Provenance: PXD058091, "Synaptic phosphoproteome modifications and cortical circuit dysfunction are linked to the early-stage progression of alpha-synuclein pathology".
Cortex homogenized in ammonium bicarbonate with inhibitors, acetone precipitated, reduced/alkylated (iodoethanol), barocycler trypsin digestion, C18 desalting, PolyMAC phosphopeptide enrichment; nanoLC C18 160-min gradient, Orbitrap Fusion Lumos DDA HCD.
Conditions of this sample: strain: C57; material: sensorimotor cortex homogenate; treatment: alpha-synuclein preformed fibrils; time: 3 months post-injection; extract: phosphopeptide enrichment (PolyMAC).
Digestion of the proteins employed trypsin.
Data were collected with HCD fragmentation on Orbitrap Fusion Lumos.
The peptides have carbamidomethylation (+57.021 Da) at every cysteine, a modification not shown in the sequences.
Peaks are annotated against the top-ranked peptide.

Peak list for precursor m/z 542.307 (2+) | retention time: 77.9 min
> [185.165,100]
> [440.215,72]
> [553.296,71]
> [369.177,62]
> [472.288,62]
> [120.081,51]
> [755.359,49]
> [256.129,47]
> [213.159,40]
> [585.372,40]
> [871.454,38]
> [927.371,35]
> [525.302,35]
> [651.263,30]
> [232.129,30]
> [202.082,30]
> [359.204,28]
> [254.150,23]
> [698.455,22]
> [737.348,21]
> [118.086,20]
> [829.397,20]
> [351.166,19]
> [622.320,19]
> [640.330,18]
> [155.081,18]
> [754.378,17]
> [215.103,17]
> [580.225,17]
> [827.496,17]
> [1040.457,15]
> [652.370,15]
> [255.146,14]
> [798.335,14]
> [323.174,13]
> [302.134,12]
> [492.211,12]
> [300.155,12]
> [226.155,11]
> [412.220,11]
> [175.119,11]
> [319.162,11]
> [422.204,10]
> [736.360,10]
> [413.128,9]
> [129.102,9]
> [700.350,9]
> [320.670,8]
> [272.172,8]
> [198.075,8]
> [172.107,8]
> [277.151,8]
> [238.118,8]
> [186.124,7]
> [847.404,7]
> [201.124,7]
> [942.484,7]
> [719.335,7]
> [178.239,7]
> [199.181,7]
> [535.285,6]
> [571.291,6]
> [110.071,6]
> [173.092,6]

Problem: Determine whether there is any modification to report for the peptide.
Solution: No, none to report.

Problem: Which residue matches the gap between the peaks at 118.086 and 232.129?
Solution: The observed gap, 114.043, agrees with the residue mass of asparagine (N), 114.043.

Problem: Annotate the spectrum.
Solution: 118.086 y1 +V | 232.129 y2 +N | 319.162 y3 +S | 871.454 y9 | 213.159 b2 +VL | 652.370 b7 | 215.103 y2-NH3 | 302.134 y3-NH3 | 700.350 y7-NH3 | 185.165 a2 | 254.150 int(PGV) | 300.155 int(DAL) | 369.177 int(PGVD) | 440.215 int(PGVDA) | 553.296 int(PGVDAL)

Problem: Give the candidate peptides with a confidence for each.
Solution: VLPGVDALSNV 99%

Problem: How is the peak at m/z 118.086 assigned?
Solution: m/z 118.086 is y1: the last residue (V), charge 1+.

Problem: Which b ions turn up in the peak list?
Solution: b2 and b7.